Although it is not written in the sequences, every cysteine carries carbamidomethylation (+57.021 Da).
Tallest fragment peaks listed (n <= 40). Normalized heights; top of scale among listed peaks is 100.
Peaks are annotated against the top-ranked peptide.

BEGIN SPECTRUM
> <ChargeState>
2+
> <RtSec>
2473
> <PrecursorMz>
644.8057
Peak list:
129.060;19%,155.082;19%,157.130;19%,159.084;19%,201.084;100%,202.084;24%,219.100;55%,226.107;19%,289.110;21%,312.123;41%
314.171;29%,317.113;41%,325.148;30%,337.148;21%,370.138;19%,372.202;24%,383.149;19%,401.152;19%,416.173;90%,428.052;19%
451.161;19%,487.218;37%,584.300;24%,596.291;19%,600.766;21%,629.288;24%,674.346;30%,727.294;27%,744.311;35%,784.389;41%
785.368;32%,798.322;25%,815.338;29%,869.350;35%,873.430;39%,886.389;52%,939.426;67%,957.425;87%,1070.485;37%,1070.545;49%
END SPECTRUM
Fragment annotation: y2 219.100; y7 674.346; y9 873.430; b3 317.113; b4 416.173; b5 487.218; b7 744.311; b8 815.338; b9 886.389; b10 957.425; y2-H2O 201.084; y3-H2O 314.171; y8-H2O 784.389; y8-NH3 785.368; b7-NH3 727.294; b8-NH3 798.322; b9-NH3 869.350; b10-H2O 939.426; a3 289.110; internal-SN 202.084
Peptide: DSNVAQEAAALEA - 0.99
PTMs: none
Formula: C52H85N15O23
Monoisotopic mass: 1287.5943 Da
Precursor error: +2.0 ppm
Share of listed intensity explained: 65%
Backbone bonds with an ion: 9 of 12
Order taken from the database: D1-N3, E12-A13

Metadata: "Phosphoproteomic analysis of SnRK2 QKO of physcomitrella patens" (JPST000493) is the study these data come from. Recorded for this sample: organism: Physcomitrella patens. The peptides result from digestion with trypsin. These spectra were measured on TripleTOF 5600.